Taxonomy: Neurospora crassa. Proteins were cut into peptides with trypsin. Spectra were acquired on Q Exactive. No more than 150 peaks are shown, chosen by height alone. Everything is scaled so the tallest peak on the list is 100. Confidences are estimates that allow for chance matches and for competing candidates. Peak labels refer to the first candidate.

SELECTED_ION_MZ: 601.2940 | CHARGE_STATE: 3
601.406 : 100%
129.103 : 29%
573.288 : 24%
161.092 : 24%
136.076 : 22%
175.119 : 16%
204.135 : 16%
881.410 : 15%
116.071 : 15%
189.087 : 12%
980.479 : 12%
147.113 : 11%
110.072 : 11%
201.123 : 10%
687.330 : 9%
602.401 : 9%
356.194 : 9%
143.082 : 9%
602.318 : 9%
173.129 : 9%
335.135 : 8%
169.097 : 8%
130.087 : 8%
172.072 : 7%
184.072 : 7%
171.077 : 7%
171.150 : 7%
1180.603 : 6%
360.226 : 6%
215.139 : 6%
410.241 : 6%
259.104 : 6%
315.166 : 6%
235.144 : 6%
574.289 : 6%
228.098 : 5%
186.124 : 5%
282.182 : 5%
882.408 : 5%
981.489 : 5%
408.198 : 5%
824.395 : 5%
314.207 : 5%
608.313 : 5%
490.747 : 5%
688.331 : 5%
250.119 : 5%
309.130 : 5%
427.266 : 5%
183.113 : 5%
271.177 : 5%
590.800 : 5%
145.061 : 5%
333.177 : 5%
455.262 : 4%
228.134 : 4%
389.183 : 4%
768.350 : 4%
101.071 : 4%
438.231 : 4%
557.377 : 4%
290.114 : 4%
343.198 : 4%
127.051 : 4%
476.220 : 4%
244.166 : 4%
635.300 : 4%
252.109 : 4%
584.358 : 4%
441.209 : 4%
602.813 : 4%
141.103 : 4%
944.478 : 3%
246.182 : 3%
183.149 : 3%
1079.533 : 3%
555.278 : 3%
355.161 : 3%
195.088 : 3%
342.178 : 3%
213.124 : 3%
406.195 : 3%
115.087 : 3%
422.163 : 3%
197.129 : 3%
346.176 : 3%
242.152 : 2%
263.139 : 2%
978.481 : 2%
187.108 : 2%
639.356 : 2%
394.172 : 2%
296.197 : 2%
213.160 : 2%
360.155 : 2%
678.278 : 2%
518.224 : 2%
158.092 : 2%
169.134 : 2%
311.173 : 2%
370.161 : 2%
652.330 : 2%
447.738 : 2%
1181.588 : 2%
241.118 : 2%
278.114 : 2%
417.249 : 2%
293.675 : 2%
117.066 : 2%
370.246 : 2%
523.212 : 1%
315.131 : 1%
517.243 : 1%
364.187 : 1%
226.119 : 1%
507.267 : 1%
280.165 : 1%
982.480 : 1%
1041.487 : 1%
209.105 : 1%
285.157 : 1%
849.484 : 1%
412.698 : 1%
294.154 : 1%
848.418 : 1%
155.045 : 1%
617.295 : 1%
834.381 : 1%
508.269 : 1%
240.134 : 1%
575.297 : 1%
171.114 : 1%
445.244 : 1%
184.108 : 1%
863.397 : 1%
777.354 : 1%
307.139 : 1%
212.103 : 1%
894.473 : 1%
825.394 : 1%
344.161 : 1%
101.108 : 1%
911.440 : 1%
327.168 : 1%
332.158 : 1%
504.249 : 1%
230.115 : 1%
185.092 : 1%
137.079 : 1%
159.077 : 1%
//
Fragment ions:
147.113	y1 +K
204.135	y2 +G
333.177	y3 +E
573.288	y5 +PE(me)
687.330	y6 +N
824.395	y7 +H
412.698	y7 2+
881.410	y8 +G
441.209	y8 2+
980.479	y9 +V
490.747	y9 2+
1079.533	y10 +V
1180.603	y11 +T
590.800	y11 2+
189.087	b2 +TS
360.155	b4 +GN
523.212	b5 +Y
978.481	b10
129.103	y1-H2O
130.087	y1-NH3
186.124	y2-H2O
187.108	y2-NH3
315.166	y3-H2O
555.278	y5-H2O
863.397	y8-H2O
171.077	b2-H2O
228.098	b3-H2O
161.092	a2
332.158	a4
259.104	SGN internal
294.154	VGH internal
309.130	GHN internal
335.135	GNY internal
346.176	YVT-H2O internal
355.161	NPE(me) internal
364.187	YVT internal
370.161	PE(me)E internal
408.198	VGHN internal
101.108	imm. K
110.072	imm. H
136.076	imm. Y
137.079	imm. Y iso1
574.289	y5 iso1
575.297	y5 iso2
688.331	y6 iso1
825.394	y7 iso1
882.408	y8 iso1
981.489	y9 iso1
Candidates:
* TSGNYVTVVGHNPE(me)EGK (85%)
* something unlisted (15%)
Modified residues: methylation on E14
Monoisotopic mass: 1800.8642 Da
Precursor mass error: -2.3 ppm
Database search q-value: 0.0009
Observed mass: 1800.860 Da
Order not fixed by the main ion series: T1-S2, G3-N4, P13-E14